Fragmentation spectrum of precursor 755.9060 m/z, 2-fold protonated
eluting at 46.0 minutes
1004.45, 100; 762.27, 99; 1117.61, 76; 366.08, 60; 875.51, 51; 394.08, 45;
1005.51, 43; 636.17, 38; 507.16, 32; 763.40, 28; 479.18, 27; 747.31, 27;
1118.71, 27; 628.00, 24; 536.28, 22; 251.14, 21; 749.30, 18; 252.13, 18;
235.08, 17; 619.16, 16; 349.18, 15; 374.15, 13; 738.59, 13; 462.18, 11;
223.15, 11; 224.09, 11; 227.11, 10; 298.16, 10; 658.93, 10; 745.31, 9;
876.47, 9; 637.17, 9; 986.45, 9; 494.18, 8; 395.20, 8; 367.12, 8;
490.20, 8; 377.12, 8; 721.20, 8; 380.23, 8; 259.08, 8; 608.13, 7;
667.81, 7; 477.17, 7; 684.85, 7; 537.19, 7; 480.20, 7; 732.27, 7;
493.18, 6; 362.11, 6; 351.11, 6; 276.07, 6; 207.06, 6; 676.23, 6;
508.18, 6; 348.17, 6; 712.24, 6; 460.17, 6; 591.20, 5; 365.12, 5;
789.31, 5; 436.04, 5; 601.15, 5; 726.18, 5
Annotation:
259.08: y2-NH3
276.07: y2
366.08: a4
377.12: b4-NH3
394.08: b4
395.20: b4 M+1
479.18: a5
490.20: b5-NH3
507.16: b5
508.18: b5 M+1
536.28: y4
537.19: y4 M+1
608.13: a6
619.16: b6-NH3
628.00: y10 2+
636.17: b6
637.17: b6 M+1
684.85: y11 2+
732.27: b7-NH3
745.31: y6-NH3
749.30: b7
762.27: y6
763.40: y6 M+1
875.51: y7
876.47: y7 M+1
986.45: y8-H2O
1004.45: y8
1005.51: y8 M+1
1117.61: y9
1118.71: y9 M+1
Top hit: AANHLEIPEFLTR, 99%
Mods: none; Calculated monoisotopic mass: 1509.7940 Da; Precursor mass error: +2.3 ppm; Matched intensity: 72%; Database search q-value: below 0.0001; Protein's organism: Bacillus subtilis

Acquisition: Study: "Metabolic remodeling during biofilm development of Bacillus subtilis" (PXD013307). The sample analysed here came from Bacillus subtilis subsp. subtilis NCIB 3610 = ATCC 6051 = DSM 10. The sample: strain: NCIB 3610; material: pellicle biofilm cells; time: 32 h. Digested with trypsin. The method of fragmentation was HCD. Low-resolution MS/MS; allow 0.5 m/z on fragment masses.